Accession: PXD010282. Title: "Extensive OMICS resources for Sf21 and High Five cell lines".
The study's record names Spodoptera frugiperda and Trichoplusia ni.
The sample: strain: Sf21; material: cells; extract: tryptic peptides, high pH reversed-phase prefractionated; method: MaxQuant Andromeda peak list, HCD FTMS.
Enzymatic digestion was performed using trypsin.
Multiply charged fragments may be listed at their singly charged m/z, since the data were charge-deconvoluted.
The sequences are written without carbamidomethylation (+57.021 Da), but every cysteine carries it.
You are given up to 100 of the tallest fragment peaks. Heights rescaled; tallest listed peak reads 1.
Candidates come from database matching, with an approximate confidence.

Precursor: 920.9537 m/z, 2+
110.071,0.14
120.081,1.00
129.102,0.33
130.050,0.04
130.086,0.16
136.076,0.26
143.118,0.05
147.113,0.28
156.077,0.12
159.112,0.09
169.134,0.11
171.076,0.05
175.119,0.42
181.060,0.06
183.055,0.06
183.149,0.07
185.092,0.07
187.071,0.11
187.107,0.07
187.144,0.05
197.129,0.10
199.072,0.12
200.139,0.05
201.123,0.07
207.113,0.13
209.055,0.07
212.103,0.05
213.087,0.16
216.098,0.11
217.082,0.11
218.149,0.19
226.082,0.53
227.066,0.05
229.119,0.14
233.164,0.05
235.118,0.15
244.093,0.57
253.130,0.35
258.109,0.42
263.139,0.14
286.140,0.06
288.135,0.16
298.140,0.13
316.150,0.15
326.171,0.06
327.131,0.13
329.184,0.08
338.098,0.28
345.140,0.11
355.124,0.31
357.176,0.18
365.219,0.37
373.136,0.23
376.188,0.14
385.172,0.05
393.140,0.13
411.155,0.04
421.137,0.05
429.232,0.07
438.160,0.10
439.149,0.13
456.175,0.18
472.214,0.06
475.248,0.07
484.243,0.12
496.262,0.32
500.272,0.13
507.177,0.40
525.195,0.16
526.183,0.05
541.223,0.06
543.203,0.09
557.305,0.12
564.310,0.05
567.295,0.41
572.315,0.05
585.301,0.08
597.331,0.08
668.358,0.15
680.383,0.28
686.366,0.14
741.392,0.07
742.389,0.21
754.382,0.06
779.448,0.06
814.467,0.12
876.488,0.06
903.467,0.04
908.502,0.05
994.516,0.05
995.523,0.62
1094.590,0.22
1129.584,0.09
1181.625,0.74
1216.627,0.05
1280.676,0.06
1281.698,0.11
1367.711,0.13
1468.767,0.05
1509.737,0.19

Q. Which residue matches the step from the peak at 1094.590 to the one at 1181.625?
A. Gap: 87.035 | Match: serine (S) | Residue mass: 87.032

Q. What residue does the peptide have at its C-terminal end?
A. That is lysine (K).

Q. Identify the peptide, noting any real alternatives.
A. ENETSVSVSEVLAMFAK
How sure: 99%

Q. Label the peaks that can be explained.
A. 147.113: y(1), 218.149: y(2), 365.219: y(3), 496.262: y(4), 567.295: y(5), 680.383: y(6), 779.448: y(7), 995.523: y(9), 1094.590: y(10), 1181.625: y(11), 1367.711: y(13), 1468.767: y(14), 244.093: b(2), 373.136: b(3), 129.102: y(1)-H2O, 130.086: y(1)-NH3, 200.139: y(2)-H2O, 201.123: y(2)-NH3, 226.082: b(2)-H2O, 227.066: b(2)-NH3, 355.124: b(3)-H2O, 456.175: b(4)-H2O, 543.203: b(5)-H2O, 216.098: a(2), 345.140: a(3), 159.112: internal SV-CO, 187.107: internal SV, 199.072: internal SE-H2O, 217.082: internal SE, 229.119: internal EV, 298.140: internal VSE-H2O, 316.150: internal VSE, 429.232: internal SEVL, 120.081: Imm-F

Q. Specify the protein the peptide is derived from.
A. S-methyl-5'-thioadenosine phosphorylase (LOC118269290, A0A9R0DW69, Spodoptera frugiperda), residues 418 to 434.

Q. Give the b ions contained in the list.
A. b2 and b3.

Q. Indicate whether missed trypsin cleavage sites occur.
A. There are none.

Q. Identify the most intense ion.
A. It is Imm-F at m/z 120.081: the immonium ion of phenylalanine.